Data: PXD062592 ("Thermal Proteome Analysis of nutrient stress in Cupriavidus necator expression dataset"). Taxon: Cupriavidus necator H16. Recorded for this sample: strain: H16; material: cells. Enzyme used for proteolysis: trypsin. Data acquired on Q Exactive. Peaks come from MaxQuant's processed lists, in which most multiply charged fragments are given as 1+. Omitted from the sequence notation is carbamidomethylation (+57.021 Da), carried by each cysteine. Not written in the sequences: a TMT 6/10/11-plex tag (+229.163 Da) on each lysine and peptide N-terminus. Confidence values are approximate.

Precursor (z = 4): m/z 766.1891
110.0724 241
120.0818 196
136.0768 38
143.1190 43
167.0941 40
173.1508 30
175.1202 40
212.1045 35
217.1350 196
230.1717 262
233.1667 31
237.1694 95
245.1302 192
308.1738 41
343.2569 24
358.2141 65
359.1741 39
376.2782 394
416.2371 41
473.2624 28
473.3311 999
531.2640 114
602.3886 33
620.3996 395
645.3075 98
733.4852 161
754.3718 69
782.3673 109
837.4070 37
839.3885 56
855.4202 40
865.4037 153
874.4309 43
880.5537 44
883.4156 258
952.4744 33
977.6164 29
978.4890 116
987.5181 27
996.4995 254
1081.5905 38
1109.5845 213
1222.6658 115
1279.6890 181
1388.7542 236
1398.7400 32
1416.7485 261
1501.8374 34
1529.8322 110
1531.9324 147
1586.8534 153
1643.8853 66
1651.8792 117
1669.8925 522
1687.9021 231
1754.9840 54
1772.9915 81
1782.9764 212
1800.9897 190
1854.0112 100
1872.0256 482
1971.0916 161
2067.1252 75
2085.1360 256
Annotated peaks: y(1) 376.28 | y(2) 473.33 | y(2)(2+) 237.17 | y(3) 620.40 | y(4) 733.49 | y(5) 880.55 | b(2) 416.24 | b(3) 531.26 | b(4) 645.31 | b(5) 782.37 | b(6) 883.42 | b(7) 996.50 | b(8) 1109.58 | b(9) 1222.67 | b(10) 1279.69 | b(11) 1416.75 | b(12) 1529.83 | b(13) 1586.85 | b(14) 1687.90 | b(15) 1800.99 | b(16) 1872.03 | b(17) 1971.09 | b(18) 2085.14 | y(3)-H2O 602.39 | b(6)-H2O 865.40 | b(7)-H2O 978.49 | b(11)-H2O 1398.74 | b(14)-H2O 1669.89 | b(15)-H2O 1782.98 | b(16)-H2O 1854.01 | b(18)-H2O 2067.13 | a(5) 754.37 | a(6) 855.42 | a(8) 1081.59 | a(11) 1388.75 | a(12) 1501.84 | a(15) 1772.99 | int. NP 212.10 | int. PF-CO 217.14 | int. PF 245.13 | int. LGH 308.17 | int. PFI 358.21 | int. NPF 359.17 | H immonium 110.07 | F immonium 120.08 | cleaved tag 230.17
Hits:
#1 ADDNHTLILGHIGTLAVNPFIFPK [high, 99%]
Molecular formula: C137[13C]8H227N33[15N]2O37
Calculated monoisotopic mass: 3060.7166 Da
Precursor error: +3.5 ppm
Intensity explained: 90%
Bond coverage: 22 of 23
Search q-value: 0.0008
Source protein: Probable extra-cytoplasmic solute receptor (H16_B0512, Q0K3W5)
Protein positions: 89-112
Organism: Cupriavidus necator